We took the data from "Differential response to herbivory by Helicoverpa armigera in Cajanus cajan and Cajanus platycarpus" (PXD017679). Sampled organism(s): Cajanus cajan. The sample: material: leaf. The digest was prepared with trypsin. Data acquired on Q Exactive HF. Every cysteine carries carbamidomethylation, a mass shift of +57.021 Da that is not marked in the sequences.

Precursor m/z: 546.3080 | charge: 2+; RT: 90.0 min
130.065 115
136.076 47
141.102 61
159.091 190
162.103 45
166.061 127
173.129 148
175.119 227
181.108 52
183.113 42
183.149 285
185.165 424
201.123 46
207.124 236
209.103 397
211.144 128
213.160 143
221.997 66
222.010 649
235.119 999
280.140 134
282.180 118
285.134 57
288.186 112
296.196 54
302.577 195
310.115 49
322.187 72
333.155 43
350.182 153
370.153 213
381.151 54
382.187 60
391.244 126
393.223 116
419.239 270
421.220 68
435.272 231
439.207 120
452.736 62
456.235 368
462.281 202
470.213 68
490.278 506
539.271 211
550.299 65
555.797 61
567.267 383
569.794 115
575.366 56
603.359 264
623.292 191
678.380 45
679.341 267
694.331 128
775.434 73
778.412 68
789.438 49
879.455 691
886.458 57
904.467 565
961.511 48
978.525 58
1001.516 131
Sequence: IVTVEDFLR - 0.99
Molecular formula: C50H82N12O15; Cleavages seen: 7 of 8; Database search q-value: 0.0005; Measured neutral mass: 1090.601 Da; Residues whose order the peaks leave open: F7-L8
Peak assignments: 175.12: y1, 435.27: y3, 550.30: y4, 679.34: y5, 778.41: y6, 879.46: y7, 978.53: y8, 213.16: b2, 296.20: b3-H2O, 185.17: a2